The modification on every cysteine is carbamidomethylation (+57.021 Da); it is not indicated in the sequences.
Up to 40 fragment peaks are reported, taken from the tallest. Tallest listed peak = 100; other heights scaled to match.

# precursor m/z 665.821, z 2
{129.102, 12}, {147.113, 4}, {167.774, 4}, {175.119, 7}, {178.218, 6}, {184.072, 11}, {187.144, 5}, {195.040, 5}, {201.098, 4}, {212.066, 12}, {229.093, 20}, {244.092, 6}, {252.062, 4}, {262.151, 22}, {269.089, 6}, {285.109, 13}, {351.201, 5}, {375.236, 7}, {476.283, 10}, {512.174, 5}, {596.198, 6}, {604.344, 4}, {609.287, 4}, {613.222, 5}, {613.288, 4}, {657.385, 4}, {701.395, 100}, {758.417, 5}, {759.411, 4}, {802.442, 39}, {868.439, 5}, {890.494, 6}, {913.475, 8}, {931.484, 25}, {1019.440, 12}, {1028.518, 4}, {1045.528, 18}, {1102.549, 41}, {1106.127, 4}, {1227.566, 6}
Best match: NNGNETPQTISR
Conf.: almost certain, 99%
Other candidates: -
Modified residues: none
Formula: C52H87N19O22
Calculated mass: 1329.6273 Da
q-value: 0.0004
Protein: Hypothetical lipoprotein (Fjoh_3417, A5FEE3)
Protein's organism: Flavobacterium johnsoniae
Peptide ends: one end was not made by the enzyme
Marked peaks: 175.119 is y1 | 262.151 is y2 | 375.236 is y3 | 476.283 is y4 | 604.344 is y5 | 701.395 is y6 | 351.201 is y6^2 | 802.442 is y7 | 931.484 is y8 | 1045.528 is y9 | 1102.549 is y10 | 229.093 is b2 | 913.475 is y8-18 | 212.066 is b2-17 | 269.089 is b3-17 | 512.174 is b5-17 | 613.222 is b6-17 | 201.098 is a2 | 244.092 is internal NE

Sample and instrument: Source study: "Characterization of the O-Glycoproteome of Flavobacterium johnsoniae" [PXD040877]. The material is from Flavobacterium johnsoniae UW101. Conditions of this sample: strain: UW101; extract: SDS-PAGE gel bands, trypsin digest. The sample was digested using trypsin. The mass spectrometer was Orbitrap Fusion Lumos.